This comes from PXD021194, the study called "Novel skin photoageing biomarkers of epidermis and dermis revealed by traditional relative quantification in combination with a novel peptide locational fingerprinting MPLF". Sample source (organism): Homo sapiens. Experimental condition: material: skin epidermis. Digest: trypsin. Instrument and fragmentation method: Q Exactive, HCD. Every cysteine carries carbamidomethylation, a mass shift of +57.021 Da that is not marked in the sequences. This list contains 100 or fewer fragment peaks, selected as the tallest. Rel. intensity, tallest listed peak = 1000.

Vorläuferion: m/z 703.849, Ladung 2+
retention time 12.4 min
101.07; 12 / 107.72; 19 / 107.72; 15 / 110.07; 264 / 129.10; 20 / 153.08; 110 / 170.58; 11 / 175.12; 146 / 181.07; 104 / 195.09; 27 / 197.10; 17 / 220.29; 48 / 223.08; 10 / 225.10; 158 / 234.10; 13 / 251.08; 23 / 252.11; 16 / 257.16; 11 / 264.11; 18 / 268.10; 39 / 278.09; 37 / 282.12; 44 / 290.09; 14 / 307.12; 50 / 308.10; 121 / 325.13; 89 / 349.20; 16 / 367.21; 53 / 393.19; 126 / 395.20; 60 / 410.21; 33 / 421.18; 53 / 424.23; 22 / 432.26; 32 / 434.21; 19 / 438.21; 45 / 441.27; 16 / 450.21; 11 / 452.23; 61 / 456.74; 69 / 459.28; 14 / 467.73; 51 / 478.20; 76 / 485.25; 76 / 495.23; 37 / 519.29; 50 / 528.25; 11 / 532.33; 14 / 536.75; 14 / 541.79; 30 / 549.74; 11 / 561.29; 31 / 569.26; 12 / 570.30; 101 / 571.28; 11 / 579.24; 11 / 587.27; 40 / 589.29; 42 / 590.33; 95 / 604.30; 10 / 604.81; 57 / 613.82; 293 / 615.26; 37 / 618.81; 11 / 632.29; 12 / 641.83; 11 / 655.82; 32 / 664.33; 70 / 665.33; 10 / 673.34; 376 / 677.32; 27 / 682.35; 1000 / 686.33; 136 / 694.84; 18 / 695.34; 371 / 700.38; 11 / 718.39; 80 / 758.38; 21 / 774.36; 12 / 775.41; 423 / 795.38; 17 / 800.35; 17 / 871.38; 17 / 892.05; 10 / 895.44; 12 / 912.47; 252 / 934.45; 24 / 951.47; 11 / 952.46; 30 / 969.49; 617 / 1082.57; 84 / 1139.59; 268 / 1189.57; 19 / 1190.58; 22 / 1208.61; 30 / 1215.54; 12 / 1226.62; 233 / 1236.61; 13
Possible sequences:
#1 (carb)-HSGIGHGQASSAVR	90%
Modifications: carbamylation on the N-terminus
Elemental formula: C56H91N23O20
Theoretical neutral mass: 1405.6811 Da
Backbone bonds with an ion: 11 of 13
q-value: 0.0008
Species: Homo sapiens
Order not fixed by the main ion series: S11-V13
Peaks accounted for: 101.07 -> immonium Q, 110.07 -> immonium H, 153.08 -> a1, 175.12 -> y1, 181.07 -> b1, 195.09 -> internal-GH, 252.11 -> internal-GHG, 257.16 -> y2-NH3, 268.10 -> b2, 307.12 -> b3-H2O, 325.13 -> b3, 410.21 -> a4, 432.26 -> y4, 438.21 -> b4, 456.74 -> y9²⁺, 485.25 -> y10²⁺, 495.23 -> b5, 519.29 -> y5, 541.79 -> y11²⁺, 561.29 -> y12-H2O²⁺, 570.30 -> y12²⁺, 590.33 -> y6, 604.30 -> a6, 604.81 -> y13-H2O²⁺, 613.82 -> y13²⁺, 632.29 -> b6, 694.84 -> prec-H2O²⁺, 695.34 -> prec-NH3²⁺, 700.38 -> y7-H2O, 718.39 -> y7, 758.38 -> y8-NH3, 775.41 -> y8, 800.35 -> b8-NH3, 871.38 -> b9-NH3, 895.44 -> y9-NH3, 912.47 -> y9, 951.47 -> y10-H2O, 952.46 -> y10-NH3, 969.49 -> y10, 1082.57 -> y11, 1139.59 -> y12, 1208.61 -> y13-H2O, 1215.54 -> b13-NH3, 1226.62 -> y13